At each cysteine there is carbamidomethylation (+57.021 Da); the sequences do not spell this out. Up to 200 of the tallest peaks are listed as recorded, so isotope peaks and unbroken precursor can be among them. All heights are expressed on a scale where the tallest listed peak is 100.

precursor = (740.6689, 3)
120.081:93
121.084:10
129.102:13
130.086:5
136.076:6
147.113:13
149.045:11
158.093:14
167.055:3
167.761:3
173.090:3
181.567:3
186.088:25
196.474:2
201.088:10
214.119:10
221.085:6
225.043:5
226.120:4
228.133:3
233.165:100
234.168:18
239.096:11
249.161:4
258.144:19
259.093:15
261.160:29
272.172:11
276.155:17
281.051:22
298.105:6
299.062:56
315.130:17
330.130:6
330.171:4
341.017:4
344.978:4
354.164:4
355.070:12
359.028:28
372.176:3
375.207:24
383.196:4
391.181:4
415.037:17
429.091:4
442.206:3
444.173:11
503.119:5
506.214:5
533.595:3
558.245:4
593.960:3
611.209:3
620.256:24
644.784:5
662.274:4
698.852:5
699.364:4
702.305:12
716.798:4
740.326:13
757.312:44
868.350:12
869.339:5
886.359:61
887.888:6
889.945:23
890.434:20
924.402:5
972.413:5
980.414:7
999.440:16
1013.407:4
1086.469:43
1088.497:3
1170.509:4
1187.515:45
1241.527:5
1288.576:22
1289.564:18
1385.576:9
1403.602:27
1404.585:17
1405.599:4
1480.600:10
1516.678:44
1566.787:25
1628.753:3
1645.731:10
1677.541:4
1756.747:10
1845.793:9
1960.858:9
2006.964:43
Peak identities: 120.081 -> imm F; 121.084 -> imm F M+1; 129.102 -> y1-H2O; 130.086 -> y1-NH3; 147.113 -> y1; 158.093 -> int(NA-CO); 186.088 -> int(NA); 201.088 -> int(AE); 228.133 -> int(LN); 233.165 -> a2; 234.168 -> a2 M+1; 258.144 -> y2-H2O; 259.093 -> int(EE); 261.160 -> b2; 276.155 -> y2; 315.130 -> int(NAE); 330.130 -> int(AEE); 354.164 -> int(EEL-H2O); 372.176 -> int(EEL); 375.207 -> b3; 391.181 -> y3; 444.173 -> int(NAEE); 506.214 -> y4; 620.256 -> y5; 644.784 -> y11 2+; 702.305 -> y12 2+; 757.312 -> y6; 868.350 -> y7-H2O; 869.339 -> y7-NH3; 886.359 -> y7; 887.888 -> y15 2+; 980.414 -> y17 2+; 999.440 -> y8; 1086.469 -> y9; 1170.509 -> y10-NH3; 1187.515 -> y10; 1288.576 -> y11; 1385.576 -> y12-H2O; 1403.602 -> y12; 1516.678 -> y13; 1645.731 -> y14; 1756.747 -> y15-H2O; 1845.793 -> y16
Likeliest peptide: FLNAEELDTTSIEHNDDEK
How sure: very strong
Precursor mass error: -0.8 ppm
Intensity explained: 64%
Cleavages seen: 17 of 18
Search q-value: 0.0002
Residues the ladder does not order: F1-L2

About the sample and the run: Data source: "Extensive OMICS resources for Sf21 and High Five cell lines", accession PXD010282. Organisms in this study: Spodoptera frugiperda and Trichoplusia ni. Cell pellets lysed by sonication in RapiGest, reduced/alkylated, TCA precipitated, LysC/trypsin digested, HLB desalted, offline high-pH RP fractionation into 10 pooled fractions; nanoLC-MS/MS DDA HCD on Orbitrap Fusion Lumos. The digestion used trypsin. Multiply charged fragments may be listed at their singly charged m/z, since the data were charge-deconvoluted.